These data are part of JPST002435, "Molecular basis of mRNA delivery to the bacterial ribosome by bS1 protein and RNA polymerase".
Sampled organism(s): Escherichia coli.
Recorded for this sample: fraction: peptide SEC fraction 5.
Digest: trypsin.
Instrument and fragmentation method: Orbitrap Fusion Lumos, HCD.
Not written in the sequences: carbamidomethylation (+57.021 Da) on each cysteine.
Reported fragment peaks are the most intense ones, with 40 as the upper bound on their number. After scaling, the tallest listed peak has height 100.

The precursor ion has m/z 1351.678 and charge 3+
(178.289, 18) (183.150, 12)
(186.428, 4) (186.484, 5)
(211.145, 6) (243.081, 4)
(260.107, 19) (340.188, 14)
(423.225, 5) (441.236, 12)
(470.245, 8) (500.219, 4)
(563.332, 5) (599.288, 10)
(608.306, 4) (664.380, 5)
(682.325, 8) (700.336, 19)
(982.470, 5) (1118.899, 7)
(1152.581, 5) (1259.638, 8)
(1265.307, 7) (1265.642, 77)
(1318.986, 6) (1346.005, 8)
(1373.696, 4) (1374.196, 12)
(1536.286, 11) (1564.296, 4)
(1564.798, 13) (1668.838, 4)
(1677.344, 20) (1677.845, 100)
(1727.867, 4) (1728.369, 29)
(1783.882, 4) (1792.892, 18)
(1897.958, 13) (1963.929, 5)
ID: VCPIETPEGPNIGLIN(-nh3)SLSVYAQTNEYGFLETPYRK (outside chance, 15%); VCPIETPEGPNIGLINSLSVYAQTN(-nh3)EYGFLETPYRK (outside chance, 15%); VCPIETPEGPNIGLINSLSVYAQ(-nh3)TNEYGFLETPYRK (outside chance, 5%)
Fragment assignments for the leading candidate: {"y4": 563.332, "y5 +T": 664.380, "y24++": 1373.696, "y28++": 1564.296, "y30++ +PE": 1677.344, "y31++ +T": 1727.867, "y34+++ +PIE": 1265.307, "b2 +VC": 260.107, "b4 +PI": 470.245, "b5 +E": 599.288, "b6 +T": 700.336, "y30-NH3++": 1668.838, "y32-NH3++": 1783.882, "b6-H2O": 682.325, "parent-NH3+++": 1346.005, "internal PIE": 340.188, "internal PIET": 441.236, "internal CPIE": 500.219, "internal PEGPNI": 608.306, "y24++ 13C": 1374.196, "y28++ 13C": 1564.798}